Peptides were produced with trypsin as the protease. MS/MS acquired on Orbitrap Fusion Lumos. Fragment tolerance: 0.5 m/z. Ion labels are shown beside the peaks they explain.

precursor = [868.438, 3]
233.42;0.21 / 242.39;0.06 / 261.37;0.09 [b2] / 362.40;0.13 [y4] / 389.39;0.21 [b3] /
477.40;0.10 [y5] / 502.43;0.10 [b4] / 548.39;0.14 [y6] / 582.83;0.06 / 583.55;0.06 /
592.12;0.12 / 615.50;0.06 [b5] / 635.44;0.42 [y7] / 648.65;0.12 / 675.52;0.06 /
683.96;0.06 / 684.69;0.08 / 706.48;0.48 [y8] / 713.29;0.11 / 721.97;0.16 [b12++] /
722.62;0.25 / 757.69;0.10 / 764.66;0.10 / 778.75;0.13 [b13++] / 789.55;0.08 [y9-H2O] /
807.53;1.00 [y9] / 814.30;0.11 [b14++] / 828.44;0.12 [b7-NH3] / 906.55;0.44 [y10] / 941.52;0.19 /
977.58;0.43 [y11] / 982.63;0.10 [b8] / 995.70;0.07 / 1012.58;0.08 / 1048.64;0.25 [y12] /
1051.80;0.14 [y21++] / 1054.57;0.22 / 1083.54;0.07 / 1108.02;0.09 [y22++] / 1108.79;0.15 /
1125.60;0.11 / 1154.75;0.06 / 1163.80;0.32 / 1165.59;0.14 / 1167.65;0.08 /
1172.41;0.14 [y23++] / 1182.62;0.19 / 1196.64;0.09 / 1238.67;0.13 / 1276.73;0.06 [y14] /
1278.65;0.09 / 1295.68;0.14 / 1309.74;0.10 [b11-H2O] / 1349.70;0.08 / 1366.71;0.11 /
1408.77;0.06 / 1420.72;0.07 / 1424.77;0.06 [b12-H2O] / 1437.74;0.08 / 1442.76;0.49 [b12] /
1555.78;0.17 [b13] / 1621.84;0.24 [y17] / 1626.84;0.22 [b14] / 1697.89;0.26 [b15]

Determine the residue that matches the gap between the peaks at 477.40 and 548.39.
Observed 70.99, residue mass 71.04, matched to alanine (A).

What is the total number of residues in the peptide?
25 residues long.

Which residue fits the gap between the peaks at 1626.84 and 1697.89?
The step is 71.05; alanine (A) has residue mass 71.04 and matches it.

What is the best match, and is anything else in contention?
FIQLLDDHPTFDLAAVTASADSAGK
Chance of being right: 99%
Close rivals: n/a

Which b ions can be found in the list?
b2, b3, b4, b5, b8, b12, b13, b14 and b15.